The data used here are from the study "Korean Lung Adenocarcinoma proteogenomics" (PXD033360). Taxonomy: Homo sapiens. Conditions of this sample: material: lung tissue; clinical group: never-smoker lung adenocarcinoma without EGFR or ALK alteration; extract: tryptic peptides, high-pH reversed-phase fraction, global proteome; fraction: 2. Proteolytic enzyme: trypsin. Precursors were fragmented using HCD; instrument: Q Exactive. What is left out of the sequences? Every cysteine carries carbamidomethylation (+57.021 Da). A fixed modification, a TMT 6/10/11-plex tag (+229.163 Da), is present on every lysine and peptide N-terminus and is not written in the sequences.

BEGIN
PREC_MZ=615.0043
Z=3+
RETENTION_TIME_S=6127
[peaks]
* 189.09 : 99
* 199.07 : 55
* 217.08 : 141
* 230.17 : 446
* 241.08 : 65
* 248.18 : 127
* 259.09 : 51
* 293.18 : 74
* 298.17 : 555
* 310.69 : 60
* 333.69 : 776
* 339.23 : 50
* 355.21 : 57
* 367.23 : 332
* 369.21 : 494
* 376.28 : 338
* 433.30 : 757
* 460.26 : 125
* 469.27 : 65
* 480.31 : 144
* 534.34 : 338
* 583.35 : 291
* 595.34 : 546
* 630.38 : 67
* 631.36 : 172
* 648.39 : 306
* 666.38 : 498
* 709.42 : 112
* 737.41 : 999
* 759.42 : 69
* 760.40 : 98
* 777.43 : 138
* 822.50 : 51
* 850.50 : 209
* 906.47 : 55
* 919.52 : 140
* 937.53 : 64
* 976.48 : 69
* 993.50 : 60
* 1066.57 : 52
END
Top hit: HIDAALSEENTGK
Reliability: 0.99
PTMs: only the fixed ones; Formula: C73[13C]8H133N19[15N]2O27; Precursor error: +1.2 ppm; Bonds covered: 12 of 12; Protein: Interstitial collagenase (MMP1, P03956); Protein positions: 376-388; Organism: Homo sapiens; Observed mass: 1841.991 Da; Residues the ladder does not order: none
Annotation: 737.41: b5, 333.69: b4++, 433.30: y2, 298.17: b3++, 595.34: b3, 666.38: b4, 369.21: b5++, 230.17: intact tag, 376.28: y1, 534.34: y3, 367.23: b1, 648.39: y4, 850.50: b6, 631.36: y4-NH3, 480.31: b2, 217.08: internal-SE, 919.52: b7-H2O, 777.43: y5, 460.26: b7-H2O++, 709.42: a5, 189.09: internal-SE-CO, 760.40: y5-NH3, 759.42: y5-H2O, 976.48: y7-NH3, 630.38: y4-H2O, 241.08: internal-EE-H2O, 469.27: b7++, 937.53: b7, 993.50: y7, 906.47: y6, 199.07: internal-SE-H2O, 1066.57: b8, 259.09: internal-EE, 822.50: a6, 339.23: a1